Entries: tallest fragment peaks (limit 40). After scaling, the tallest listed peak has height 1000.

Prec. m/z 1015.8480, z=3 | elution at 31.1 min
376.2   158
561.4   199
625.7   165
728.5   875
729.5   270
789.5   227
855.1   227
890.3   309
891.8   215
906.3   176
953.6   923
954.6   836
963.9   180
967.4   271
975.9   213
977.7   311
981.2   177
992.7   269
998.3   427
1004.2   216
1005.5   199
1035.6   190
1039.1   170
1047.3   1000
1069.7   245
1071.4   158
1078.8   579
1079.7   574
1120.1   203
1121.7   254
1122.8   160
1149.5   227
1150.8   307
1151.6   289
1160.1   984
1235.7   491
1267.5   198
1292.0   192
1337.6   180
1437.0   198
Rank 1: (+229.16)-PSVSQPQPANSNNGTSTATSTNNNAK(+229.16) [99%]
Modifications: a TMT 6/10/11-plex tag on the N-terminus and a TMT 6/10/11-plex tag on K26
Calculated monoisotopic mass: 3044.5165 Da
Share of listed intensity explained: 61%
Interpreted peaks: y1 (376.2); y3 (561.4); b5 (728.5); b5 iso1 (729.5); y5 (789.5); b15²⁺ (855.1); y6 (890.3); y16²⁺ (906.3); b7 (953.6); y7 (977.7); y18²⁺ (998.3); y19²⁺ (1047.3); b20-H2O²⁺ (1069.7); y8 or b20²⁺ (1078.8); b21-H2O²⁺ (1120.1); b9 (1121.7); b9 iso1 (1122.8); y9 (1149.5); y21-H2O²⁺ (1150.8); b10 (1235.7); y23²⁺ (1267.5); y11 (1337.6); b12 (1437.0)

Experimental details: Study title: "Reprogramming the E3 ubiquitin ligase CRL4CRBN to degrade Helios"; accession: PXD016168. Taxon: Homo sapiens. Sample conditions: run type: fraction series; strain: Jurkat; material: cells; health: T-cell acute lymphoblastic leukemia cell line; time: 4 hours; tmt channels: vehicle (DMSO) x3, ALV1 1 µM, ALV2 1 µM; fraction: 20. The digesting enzyme was trypsin. For these measurements the instrument was Orbitrap Fusion Lumos and fragmentation was done by CID. MS2 resolution: low (0.5 m/z tolerance).